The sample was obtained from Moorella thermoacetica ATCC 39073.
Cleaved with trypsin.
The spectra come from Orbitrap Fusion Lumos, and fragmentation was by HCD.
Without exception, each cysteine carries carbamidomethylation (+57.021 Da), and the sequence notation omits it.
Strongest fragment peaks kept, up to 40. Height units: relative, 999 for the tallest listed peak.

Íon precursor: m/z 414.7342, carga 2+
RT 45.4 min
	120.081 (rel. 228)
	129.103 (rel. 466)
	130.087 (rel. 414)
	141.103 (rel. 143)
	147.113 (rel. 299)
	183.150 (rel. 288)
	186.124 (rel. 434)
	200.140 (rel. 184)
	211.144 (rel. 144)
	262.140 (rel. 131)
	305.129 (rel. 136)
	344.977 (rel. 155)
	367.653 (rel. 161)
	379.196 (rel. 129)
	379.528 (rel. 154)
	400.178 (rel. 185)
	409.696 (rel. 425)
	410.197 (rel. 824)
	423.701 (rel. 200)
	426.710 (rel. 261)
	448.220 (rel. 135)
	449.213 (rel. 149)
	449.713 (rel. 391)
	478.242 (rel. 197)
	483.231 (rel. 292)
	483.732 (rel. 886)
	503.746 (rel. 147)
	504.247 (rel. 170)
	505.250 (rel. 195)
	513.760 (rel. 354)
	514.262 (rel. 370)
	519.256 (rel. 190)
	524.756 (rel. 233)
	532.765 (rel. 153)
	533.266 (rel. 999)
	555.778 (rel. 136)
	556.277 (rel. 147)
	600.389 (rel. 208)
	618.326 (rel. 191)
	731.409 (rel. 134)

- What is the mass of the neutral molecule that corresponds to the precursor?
  827.454 Da, the result of (m/z minus 1.00728) times 2.

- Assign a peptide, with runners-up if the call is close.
  PLVAWDK 99%

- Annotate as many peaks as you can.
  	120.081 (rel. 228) ?
	129.103 (rel. 466) y1-H2O
	130.087 (rel. 414) y1-NH3
	141.103 (rel. 143) ?
	147.113 (rel. 299) y1
	183.150 (rel. 288) a2
	186.124 (rel. 434) ?
	200.140 (rel. 184) ?
	211.144 (rel. 144) b2
	262.140 (rel. 131) y2
	305.129 (rel. 136) ?
	344.977 (rel. 155) ?
	367.653 (rel. 161) ?
	379.196 (rel. 129) ?
	379.528 (rel. 154) ?
	400.178 (rel. 185) ?
	409.696 (rel. 425) ?
	410.197 (rel. 824) ?
	423.701 (rel. 200) ?
	426.710 (rel. 261) ?
	448.220 (rel. 135) y3
	449.213 (rel. 149) ?
	449.713 (rel. 391) ?
	478.242 (rel. 197) ?
	483.231 (rel. 292) ?
	483.732 (rel. 886) ?
	503.746 (rel. 147) ?
	504.247 (rel. 170) ?
	505.250 (rel. 195) ?
	513.760 (rel. 354) ?
	514.262 (rel. 370) ?
	519.256 (rel. 190) y4
	524.756 (rel. 233) ?
	532.765 (rel. 153) ?
	533.266 (rel. 999) ?
	555.778 (rel. 136) ?
	556.277 (rel. 147) ?
	600.389 (rel. 208) ?
	618.326 (rel. 191) y5
	731.409 (rel. 134) y6

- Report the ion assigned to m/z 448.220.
  That peak, m/z 448.220, is y3: the last 3 residues (WDK), charge 1+.

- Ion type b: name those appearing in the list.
  b2.

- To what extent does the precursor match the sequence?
  The calculated m/z comes out at 414.7343, for an error of -0.4 ppm.

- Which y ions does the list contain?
  y1, y2, y3, y4, y5 and y6.